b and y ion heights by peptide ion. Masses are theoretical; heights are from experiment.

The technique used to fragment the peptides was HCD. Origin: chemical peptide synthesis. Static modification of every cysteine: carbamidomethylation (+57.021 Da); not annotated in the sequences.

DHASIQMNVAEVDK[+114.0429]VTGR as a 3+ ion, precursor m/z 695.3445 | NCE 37
175.12 350 y1
232.14 100 y2
253.09 579 b2
324.13 390 b3
326.66 120 b6^2+
333.19 230 y3
411.16 320 b4
432.26 380 y4
449.20 70 b8^2+
498.73 80 b9^2+
524.25 310 b5
652.30 889 b6
674.39 749 y5
783.35 390 b7
789.42 649 y6
888.49 579 y7
897.39 460 b8
996.46 90 b9
1017.53 649 y8
1088.57 999 y9
1187.64 140 y10
1301.68 100 y11

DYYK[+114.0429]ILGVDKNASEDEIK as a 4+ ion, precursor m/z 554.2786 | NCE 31
147.11 130 y1
260.20 140 y2
279.10 160 b2
342.65 30 b4^2+
360.67 10 y6^2+
389.24 40 y3
399.20 10 b5^2+
442.16 60 b3
473.24 20 y13^3+
504.27 60 y4
517.26 110 y9^2+
574.78 170 y10^2+
591.65 30 y15^3+
624.31 90 y11^2+
633.31 60 y5
646.01 160 y16^3+
652.82 999 y12^2+
684.30 130 b4
700.36 20 y17^3+
709.36 420 y13^2+
720.34 120 y6
765.90 130 y14^2+
791.38 120 y7
797.38 170 b5
886.97 20 y15^2+
905.42 210 y8
1033.52 40 y9
1034.50 20 b17^2+
1148.54 50 y10

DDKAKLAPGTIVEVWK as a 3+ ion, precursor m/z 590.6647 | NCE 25
147.11 74 y1
231.06 74 b2
333.19 111 y2
371.71 185 b7^2+
387.23 37 y6^2+
420.23 111 b8^2+
432.26 74 y3
448.75 37 b9^2+
499.27 185 b10^2+
514.79 999 y9^2+
550.31 74 y10^2+
555.81 222 b11^2+
558.29 37 b5
561.30 148 y4
605.35 74 b12^2+
660.37 370 y5
669.87 111 b13^2+
670.90 37 y12^2+
671.37 74 b6
706.42 185 y13^2+
719.40 74 b14^2+
742.41 444 b7
770.47 74 y14^2+
773.46 148 y6
874.50 74 y7
931.52 148 y8
997.53 37 b10
1028.58 111 y9

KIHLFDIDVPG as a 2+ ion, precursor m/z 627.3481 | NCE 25
173.09 999 y2
272.16 30 y3
491.77 90 b8^2+
541.31 150 b9^2+
589.83 30 b10^2+
639.40 10 b5
867.51 20 b7
982.54 90 b8
1081.60 639 b9

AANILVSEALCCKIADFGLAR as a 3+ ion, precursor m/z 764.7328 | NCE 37
143.08 320 b2
175.12 170 y1
246.16 70 y2
257.12 999 b3
359.24 20 y3
370.21 320 b4
416.26 130 y4
483.29 90 b5
563.33 929 y5
575.81 50 y10^2+
582.36 10 b6
655.82 140 y11^2+
669.39 10 b7
678.36 200 y6
712.36 90 y12^2+
747.88 170 y13^2+
749.39 589 y7
812.40 50 y14^2+
855.92 320 y15^2+
862.48 539 y8
905.45 210 y16^2+
961.99 160 y17^2+
967.48 20 b18^2+
990.57 250 y9
1150.60 380 y10
1310.63 430 y11
1423.72 160 y12
1494.76 80 y13
1623.80 10 y14